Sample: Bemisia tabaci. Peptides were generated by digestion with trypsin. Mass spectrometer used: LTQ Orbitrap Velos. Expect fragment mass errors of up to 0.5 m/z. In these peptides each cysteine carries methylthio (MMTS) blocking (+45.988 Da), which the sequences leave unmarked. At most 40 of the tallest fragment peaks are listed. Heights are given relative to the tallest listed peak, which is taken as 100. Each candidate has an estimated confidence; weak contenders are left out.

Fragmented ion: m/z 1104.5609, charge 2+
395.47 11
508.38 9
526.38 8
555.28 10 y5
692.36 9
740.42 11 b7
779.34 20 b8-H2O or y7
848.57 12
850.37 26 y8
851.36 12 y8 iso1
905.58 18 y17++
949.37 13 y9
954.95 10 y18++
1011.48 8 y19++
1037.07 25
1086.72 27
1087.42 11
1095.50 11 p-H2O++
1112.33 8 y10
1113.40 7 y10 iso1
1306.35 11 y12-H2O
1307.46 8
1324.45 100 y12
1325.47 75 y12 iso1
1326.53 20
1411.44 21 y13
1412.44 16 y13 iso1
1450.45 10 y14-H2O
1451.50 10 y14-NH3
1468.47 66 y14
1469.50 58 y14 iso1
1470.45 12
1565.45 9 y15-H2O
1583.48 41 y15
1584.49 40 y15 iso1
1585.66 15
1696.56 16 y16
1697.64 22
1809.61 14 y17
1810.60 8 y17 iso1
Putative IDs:
1. VSLVLLDGSPDYVASHTGSYK (0.99)
Elemental formula: C99H154N24O33
Theoretical neutral mass: 2207.1110 Da
Intensity explained: 77%
Cleavages seen: 12 of 20
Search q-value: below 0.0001
Neutral mass: 2207.107 Da